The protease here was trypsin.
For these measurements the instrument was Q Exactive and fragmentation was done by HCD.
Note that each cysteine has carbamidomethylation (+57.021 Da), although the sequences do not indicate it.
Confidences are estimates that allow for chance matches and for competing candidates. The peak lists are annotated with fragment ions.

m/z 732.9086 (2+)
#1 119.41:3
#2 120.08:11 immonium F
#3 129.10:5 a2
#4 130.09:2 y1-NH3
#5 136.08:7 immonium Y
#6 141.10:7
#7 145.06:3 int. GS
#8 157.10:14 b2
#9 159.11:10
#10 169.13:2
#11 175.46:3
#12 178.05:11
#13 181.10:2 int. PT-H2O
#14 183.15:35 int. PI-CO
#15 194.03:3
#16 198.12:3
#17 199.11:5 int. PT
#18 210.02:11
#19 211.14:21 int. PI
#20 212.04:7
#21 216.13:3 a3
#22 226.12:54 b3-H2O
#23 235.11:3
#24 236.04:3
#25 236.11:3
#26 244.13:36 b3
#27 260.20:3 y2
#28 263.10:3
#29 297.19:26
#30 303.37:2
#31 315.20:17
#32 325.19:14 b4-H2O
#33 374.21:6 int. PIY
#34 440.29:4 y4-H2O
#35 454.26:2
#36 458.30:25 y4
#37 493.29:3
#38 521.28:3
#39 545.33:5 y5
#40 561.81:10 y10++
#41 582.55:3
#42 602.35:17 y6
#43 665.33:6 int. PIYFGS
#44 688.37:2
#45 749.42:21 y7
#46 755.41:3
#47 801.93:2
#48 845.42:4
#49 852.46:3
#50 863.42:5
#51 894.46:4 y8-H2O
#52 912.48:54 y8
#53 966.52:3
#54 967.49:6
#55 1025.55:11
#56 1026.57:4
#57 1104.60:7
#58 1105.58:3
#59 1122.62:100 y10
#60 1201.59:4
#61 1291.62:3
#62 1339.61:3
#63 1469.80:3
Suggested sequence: VGSVPIYFGSPTIK
Confidence: near certain, 99%
Also possible: none in contention
PTMs: none
Molecular formula: C70H109N15O19
Theoretical neutral mass: 1463.8024 Da
Mass error: +0.2 ppm
Explained intensity: 71%
Bonds covered: 9 of 13
Measured neutral mass: 1463.803 Da
Stretches of unproven order: V1-G2, P5-I6, P11-T12, I13-K14